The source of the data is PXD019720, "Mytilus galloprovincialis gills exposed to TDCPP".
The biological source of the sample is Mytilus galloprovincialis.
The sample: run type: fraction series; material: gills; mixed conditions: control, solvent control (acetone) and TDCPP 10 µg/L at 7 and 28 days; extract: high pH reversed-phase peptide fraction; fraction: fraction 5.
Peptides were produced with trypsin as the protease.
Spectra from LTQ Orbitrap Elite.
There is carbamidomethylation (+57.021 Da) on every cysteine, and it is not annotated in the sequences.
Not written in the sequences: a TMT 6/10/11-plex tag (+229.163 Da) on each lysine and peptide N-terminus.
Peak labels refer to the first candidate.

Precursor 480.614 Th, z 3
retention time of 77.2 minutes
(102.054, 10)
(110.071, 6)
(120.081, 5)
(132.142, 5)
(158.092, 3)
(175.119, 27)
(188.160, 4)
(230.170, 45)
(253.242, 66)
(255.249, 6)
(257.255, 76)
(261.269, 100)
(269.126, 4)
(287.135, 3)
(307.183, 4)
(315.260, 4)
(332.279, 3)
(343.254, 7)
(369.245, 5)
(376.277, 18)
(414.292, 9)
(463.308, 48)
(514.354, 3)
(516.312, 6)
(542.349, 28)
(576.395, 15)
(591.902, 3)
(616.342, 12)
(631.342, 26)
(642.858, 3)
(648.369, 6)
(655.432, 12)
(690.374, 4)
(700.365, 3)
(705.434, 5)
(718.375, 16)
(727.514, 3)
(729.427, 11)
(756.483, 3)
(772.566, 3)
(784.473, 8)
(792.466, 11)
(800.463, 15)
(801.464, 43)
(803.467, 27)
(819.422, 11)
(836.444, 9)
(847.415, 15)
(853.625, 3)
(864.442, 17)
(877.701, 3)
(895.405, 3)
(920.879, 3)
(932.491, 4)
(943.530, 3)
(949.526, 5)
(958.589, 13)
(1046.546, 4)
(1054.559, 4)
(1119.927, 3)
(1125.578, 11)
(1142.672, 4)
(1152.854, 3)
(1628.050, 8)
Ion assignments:
y1+	376.277
y2+	463.308
y3+	576.395
y4+	705.434
y5+	792.466
y7+	1054.559
b3+	648.369
b5+	864.442
b2-NH3+	516.312
b3-NH3+	631.342
b4-NH3+	718.375
b5-NH3+	847.415
b7-H2O+	1046.546
a5+	836.444
imm. E	102.054
imm. F	120.081
tag ion	230.170
Sequence: RFDSELSK (almost certain, 99%)
Mods: only the fixed ones
Elemental formula: C58[13C]8H108N14[15N]2O19
Calculated mass: 1438.8186 Da
Backbone bonds with an ion: 6 of 7
Protein: Myosin XVIII (MGAL_10B019248, A0A8B6FHP7)
Position in protein: 1458-1465
Organism: Mytilus galloprovincialis
Residues the ladder does not order: F2-D3